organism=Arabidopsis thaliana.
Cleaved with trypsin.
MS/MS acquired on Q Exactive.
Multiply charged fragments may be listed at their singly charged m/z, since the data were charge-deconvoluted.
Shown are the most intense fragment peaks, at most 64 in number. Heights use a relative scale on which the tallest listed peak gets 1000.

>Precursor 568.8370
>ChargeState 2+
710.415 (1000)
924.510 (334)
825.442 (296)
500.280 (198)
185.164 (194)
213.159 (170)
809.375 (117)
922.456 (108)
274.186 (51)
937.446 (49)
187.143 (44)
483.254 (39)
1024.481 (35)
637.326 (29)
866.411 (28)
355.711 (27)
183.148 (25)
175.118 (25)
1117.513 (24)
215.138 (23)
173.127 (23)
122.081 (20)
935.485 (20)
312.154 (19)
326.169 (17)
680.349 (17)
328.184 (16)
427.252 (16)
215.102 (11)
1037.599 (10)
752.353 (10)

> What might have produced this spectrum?
1) VLVDPIPEVR: 99%

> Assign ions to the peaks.
y6 at 710.415, y8 at 924.510, y7 at 825.442, y4 at 500.280, a2 at 185.164, b2 at 213.159, y2 at 274.186, y4-NH3 at 483.254, y6++ at 355.711, y1 at 175.118, int. VDP at 312.154, int. DPI at 326.169, int. LVD at 328.184, b4 at 427.252, int. VD at 215.102, y9 at 1037.599

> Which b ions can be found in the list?
b2 and b4.

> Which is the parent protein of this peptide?
Protein ILITYHIA (ILA, F4I893), residues 1695 to 1704 (other genes whose proteins hold it: 4).

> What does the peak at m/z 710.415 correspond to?
The signal at m/z 710.415 corresponds to y6, namely the last 6 residues (PIPEVR), charge 1+.